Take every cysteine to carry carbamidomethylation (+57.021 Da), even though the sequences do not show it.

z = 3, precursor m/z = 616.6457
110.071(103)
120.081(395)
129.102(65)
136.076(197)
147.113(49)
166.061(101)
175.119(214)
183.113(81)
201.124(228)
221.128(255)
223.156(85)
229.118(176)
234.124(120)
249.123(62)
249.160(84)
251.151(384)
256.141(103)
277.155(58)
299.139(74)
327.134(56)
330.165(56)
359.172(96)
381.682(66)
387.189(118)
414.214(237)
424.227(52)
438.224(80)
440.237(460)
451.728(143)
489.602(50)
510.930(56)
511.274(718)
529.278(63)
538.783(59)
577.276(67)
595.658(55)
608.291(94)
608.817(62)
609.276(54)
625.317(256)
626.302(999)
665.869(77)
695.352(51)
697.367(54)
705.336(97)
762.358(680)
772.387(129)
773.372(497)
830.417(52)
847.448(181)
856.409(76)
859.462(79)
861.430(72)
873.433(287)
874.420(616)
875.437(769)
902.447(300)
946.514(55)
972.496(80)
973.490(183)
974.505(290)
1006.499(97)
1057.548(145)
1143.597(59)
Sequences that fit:
1) LHYYQGLVTFN(deam)AGAHR (confidence 0.98)
Theoretical neutral mass: 1846.9115 Da
Error: +2.1 ppm
Precursor neutral mass: 1846.915 Da
Fragment annotation: 175.119 is y1+, 440.237 is y4+, 511.274 is y5+, 256.141 is y5++, 626.302 is y6+, 773.372 is y7+, 387.189 is y7++, 874.420 is y8+, 973.490 is y9+, 1143.597 is y11+, 251.151 is b2+, 414.214 is b3+, 577.276 is b4+, 705.336 is b5+, 762.358 is b6+, 381.682 is b6++, 875.437 is b7+, 438.224 is b7++, 974.505 is b8+, 609.276 is y6-NH3+, 856.409 is y8-H2O+, 1057.548 is b9-H2O+, 529.278 is b9-H2O++, 223.156 is a2+, 847.448 is a7+, 946.514 is a8+, 183.113 is internal VT-H2O, 201.124 is internal VT, 221.128 is internal TF-CO, 249.123 is internal TF, 299.139 is internal YY-CO, 327.134 is internal YY, 110.071 is H immonium, 120.081 is F immonium, 136.076 is Y immonium

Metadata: The sample analysed here came from Prevotella intermedia ATCC 25611 = DSM 20706. Recorded for this sample: strain: ATCC 25611. Proteolysis: trypsin. Instrument of acquisition: Orbitrap Fusion Lumos.